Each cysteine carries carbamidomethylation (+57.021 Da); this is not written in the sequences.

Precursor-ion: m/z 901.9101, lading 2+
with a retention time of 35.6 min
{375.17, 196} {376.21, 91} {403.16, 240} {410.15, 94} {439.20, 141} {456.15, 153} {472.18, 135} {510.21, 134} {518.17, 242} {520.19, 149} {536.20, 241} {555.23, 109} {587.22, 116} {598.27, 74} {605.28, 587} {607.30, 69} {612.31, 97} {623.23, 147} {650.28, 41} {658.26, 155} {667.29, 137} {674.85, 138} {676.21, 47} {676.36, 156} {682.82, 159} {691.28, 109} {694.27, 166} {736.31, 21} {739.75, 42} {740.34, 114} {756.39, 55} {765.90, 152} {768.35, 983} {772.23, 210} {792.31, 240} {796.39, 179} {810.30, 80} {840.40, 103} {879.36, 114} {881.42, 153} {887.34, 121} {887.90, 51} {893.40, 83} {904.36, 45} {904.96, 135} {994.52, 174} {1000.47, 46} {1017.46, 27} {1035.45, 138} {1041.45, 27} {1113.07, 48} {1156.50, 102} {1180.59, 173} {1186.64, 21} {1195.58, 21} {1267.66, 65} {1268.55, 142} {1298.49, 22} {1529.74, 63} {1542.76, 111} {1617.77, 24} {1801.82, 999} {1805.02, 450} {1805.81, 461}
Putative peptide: EGSFDSADLIYGGDTQK
Certainty: probable, 90%
Other possibilities: nothing close
Monoisotopic mass: 1801.8006 Da
Error: +2.8 ppm
Intensity explained: 33%
Bond coverage: 7 of 16
Organism: Flavobacterium johnsoniae
Measured neutral mass: 1801.806 Da
Order not shown by the fragments: E1-D5, G12-K17
Explained peaks: 768.35 -> y7, 605.28 -> y6, 536.20 -> b5, 403.16 -> b4-H2O, 994.52 -> y9, 1180.59 -> y11, 694.27 -> b7, 682.82 -> y13-H2O²⁺, 881.42 -> y8, 623.23 -> b6, 1035.45 -> b10, 893.40 -> parent-NH3²⁺, 904.36 -> b9-H2O, 1017.46 -> b10-H2O

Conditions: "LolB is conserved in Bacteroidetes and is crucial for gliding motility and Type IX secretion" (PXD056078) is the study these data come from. The biological material was derived from Flavobacterium johnsoniae. Peptides were generated by digestion with trypsin. Acquired on timsTOF Pro.